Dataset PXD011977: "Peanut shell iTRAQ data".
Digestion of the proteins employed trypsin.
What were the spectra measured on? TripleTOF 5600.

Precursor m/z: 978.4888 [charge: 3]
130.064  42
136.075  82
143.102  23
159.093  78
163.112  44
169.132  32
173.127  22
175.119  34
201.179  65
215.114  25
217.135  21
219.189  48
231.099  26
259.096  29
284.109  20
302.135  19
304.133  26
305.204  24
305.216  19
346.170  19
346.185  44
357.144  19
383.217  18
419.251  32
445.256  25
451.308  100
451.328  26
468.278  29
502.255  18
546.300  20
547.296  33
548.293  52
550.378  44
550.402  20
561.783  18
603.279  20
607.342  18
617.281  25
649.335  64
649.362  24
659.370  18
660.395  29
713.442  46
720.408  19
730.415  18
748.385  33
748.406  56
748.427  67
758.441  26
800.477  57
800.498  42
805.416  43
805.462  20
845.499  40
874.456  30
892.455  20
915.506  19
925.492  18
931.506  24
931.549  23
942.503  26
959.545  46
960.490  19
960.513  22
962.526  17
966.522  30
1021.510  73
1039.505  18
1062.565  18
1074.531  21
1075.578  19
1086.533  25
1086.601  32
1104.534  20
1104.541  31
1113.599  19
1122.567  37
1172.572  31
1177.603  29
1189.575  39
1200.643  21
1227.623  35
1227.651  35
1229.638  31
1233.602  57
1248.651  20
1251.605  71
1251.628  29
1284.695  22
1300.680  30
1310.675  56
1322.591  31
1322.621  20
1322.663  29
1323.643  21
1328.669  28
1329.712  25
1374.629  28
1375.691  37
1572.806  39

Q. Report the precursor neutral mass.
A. 2932.445 Da, which is the difference m/z − 1.00728 multiplied by 3.

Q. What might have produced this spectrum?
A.
* [iTRAQ8plex]-NETVGSETEAYSIADMMSYVK[iTRAQ8plex] (prob. 99%)

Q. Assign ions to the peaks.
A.
136.075,imm. Y
419.251,b(1)
451.308,y(1)
548.293,b(2)
550.378,y(2)
649.335,b(3)
713.442,y(3)
720.408,a(4)
730.415,b(4)-H2O
748.406,b(4)
800.477,y(4)
805.416,b(5)
874.456,b(6)-H2O
892.455,b(6)
931.506,y(5)
1021.510,b(7)
1062.565,y(6)
1104.541,b(8)-H2O
1122.567,b(8)
1177.603,y(7)
1233.602,b(9)-H2O
1248.651,y(8)
1251.605,b(9)
1322.621,b(10)